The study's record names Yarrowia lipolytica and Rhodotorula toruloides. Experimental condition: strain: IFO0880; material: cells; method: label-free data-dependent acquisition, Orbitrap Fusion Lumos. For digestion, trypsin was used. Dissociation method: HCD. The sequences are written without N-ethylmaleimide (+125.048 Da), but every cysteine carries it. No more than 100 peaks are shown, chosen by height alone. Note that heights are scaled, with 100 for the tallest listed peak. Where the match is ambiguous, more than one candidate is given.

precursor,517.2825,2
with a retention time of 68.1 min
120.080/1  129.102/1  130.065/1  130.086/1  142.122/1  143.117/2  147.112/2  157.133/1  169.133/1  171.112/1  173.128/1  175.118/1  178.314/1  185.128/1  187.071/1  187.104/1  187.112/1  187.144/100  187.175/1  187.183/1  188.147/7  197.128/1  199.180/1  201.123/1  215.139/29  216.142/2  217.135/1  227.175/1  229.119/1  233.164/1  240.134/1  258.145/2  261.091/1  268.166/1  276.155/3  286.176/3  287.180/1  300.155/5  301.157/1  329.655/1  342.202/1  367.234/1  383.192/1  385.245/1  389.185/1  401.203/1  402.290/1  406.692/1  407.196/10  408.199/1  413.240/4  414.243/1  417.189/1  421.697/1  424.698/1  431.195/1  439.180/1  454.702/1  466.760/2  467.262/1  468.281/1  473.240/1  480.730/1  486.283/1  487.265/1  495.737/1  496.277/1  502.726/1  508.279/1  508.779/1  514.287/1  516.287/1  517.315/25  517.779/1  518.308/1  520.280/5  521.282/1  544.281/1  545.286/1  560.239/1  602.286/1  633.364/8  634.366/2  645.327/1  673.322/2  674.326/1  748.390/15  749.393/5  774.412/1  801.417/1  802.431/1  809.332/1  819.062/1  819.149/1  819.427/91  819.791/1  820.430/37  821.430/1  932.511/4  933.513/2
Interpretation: TLADLIMEK
ID confidence: very high
Modifications: none | Formula: C45H80N10O15S | Monoisotopic mass: 1032.5525 Da | Mass error: -2.0 ppm | Share of listed intensity explained: 86% | Bonds covered: 8 of 8 | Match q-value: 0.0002 | Observed mass: 1032.550 Da | Residues the ladder does not order: none
Assigned peaks:
| m/z | ion |
|---|---|
| 147.112 | y1 |
| 276.155 | y2 |
| 407.196 | y3 |
| 520.280 | y4 |
| 633.364 | y5 |
| 748.390 | y6 |
| 819.427 | y7 |
| 932.511 | y8 |
| 466.760 | y8++ |
| 215.139 | b2 |
| 286.176 | b3 |
| 401.203 | b4 |
| 514.287 | b5 |
| 129.102 | y1-H2O |
| 130.086 | y1-NH3 |
| 258.145 | y2-H2O |
| 389.185 | y3-H2O |
| 801.417 | y7-H2O |
| 197.128 | b2-H2O |
| 268.166 | b3-H2O |
| 383.192 | b4-H2O |
| 496.277 | b5-H2O |
| 187.144 | a2 |
| 508.279 | precursor-H2O++ |
| 157.133 | internal-LA-CO |
| 185.128 | internal-LA |
| 187.071 | internal-AD |
| 199.180 | internal-LI-CO |
| 201.123 | internal-DL-CO |
| 227.175 | internal-LI |
| 229.119 | internal-DL |
| 261.091 | internal-ME |
| 300.155 | internal-LAD |
| 342.202 | internal-DLI |
| 413.240 | internal-LADL |
| 473.240 | internal-DLIM |
| 188.147 | a2 iso1 |
| 216.142 | b2 iso1 |
| 287.180 | b3 iso1 |
| 301.157 | internal-LAD iso1 |
| 408.199 | y3 iso1 |
| 414.243 | internal-LADL iso1 |
| 467.262 | y8++ iso1 |
| 508.779 | precursor-H2O++ iso1 |
| 521.282 | y4 iso1 |
| 634.366 | y5 iso1 |
| 749.393 | y6 iso1 |
| 820.430 | y7 iso1 |
| 821.430 | y7 iso2 |
| 933.513 | y8 iso1 |